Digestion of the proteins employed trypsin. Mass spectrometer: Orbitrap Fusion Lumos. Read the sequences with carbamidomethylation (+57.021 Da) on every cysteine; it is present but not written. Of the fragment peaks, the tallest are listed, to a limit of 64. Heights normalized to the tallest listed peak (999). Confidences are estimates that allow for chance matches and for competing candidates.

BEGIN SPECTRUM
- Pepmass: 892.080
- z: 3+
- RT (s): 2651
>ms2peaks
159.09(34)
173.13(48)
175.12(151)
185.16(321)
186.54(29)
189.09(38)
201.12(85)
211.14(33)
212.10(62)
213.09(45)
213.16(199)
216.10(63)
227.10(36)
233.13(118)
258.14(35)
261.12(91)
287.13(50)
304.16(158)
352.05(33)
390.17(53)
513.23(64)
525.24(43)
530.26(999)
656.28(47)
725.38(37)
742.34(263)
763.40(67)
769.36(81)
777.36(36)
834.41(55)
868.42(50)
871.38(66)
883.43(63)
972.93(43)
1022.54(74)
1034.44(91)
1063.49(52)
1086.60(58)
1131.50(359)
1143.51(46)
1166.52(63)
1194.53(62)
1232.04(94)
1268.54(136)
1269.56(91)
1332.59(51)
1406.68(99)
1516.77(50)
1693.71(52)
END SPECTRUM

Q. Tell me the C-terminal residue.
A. Arginine, written R.

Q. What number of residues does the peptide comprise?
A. Number of residues: 22.

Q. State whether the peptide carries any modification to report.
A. No, there is none to report.

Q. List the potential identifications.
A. VIMSQATHLYFDHPYEPDPEER [99%]

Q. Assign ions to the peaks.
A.
530.26	y4
1131.50	y9
185.16	a2
742.34	y6
213.16	b2
304.16	y2
175.12	y1
1268.54	y10
233.13	int(PY-CO)
1406.68	b12
1034.44	y8
261.12	int(PY)
871.38	y7
513.23	y4-NH3
216.10	int(SQ)
1693.71	y13
868.42	b8
287.13	y2-NH3
213.09	int(PD)
227.10	int(EP)

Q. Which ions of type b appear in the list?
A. b2, b8 and b12.

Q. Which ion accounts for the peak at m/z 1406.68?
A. That's b12 at m/z 1406.68, in other words the first 12 residues (VIMSQATHLYFD), charge 1+.

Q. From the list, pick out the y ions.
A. y1, y2, y4, y6, y7, y8, y9, y10 and y13.

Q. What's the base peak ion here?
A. At m/z 530.26 the ion is y4, which denotes the last 4 residues (PEER), charge 1+.